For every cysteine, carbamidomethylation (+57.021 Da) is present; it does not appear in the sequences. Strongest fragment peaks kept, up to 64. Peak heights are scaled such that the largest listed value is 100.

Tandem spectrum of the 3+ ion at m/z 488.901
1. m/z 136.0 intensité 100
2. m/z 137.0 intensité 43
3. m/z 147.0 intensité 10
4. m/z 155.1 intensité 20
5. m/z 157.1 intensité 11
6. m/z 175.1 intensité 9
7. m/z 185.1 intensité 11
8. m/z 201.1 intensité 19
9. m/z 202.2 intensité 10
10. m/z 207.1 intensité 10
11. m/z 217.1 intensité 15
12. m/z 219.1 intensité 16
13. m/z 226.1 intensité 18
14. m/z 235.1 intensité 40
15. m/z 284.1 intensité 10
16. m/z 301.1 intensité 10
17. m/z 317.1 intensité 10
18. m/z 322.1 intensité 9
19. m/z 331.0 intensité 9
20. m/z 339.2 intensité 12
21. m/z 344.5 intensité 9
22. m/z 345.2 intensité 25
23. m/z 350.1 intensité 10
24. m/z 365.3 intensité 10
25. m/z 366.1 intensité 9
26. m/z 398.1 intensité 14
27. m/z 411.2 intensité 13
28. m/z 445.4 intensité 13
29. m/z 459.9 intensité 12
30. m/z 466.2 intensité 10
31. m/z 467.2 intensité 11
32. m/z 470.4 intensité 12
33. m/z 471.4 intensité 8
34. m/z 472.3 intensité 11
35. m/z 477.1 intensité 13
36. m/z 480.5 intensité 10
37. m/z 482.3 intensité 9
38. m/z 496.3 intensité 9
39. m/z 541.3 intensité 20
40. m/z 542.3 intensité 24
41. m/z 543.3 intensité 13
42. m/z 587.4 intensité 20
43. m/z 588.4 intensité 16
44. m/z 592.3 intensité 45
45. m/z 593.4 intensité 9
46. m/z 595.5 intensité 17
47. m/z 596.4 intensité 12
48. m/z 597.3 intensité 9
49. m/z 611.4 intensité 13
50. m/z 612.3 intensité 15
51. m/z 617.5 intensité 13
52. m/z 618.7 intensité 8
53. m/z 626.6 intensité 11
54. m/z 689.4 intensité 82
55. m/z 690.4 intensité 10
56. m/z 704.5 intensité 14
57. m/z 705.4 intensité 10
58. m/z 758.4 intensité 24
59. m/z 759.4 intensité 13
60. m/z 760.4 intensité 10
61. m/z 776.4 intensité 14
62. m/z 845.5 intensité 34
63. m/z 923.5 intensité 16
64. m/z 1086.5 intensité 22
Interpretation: GSPHYFSPFR[+10.0083]PY (confidence 0.99)
PTMs: a heavy SILAC label on R10
Theoretical neutral mass: 1463.6862 Da
Share of listed intensity explained: 35%
Bonds covered: 6 of 11
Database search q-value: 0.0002
Protein match: Serine/arginine-rich splicing factor 9 (SRSF9, Q13242)
Precursor neutral mass: 1463.681 Da
Fragment matches:
136.0 imm(Y)
689.4 y_5 or b_6
592.3 y_4
345.2 b_6^2 or y_5^2
542.3 b_5
1086.5 y_8
923.5 y_7
612.3 y_9^2
704.5 y_11^2
776.4 y_6 or b_7
445.4 y_3
593.4 y_4 M+1

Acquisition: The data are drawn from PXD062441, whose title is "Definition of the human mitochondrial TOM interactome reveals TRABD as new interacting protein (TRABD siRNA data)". Organism: Homo sapiens. Sample details: strain: HEK293 Flp-In T-REx; material: whole cell lysate; medium: SILAC DMEM high glucose with 10% dialyzed FBS; time: 72 h after siRNA transfection; silac mix: TRABD siRNA versus non-targeting siRNA. The protease here was trypsin. Fragment spectra were generated by HCD and measured on Orbitrap Ascend. Fragment masses are of low resolution, good to about 0.5 m/z.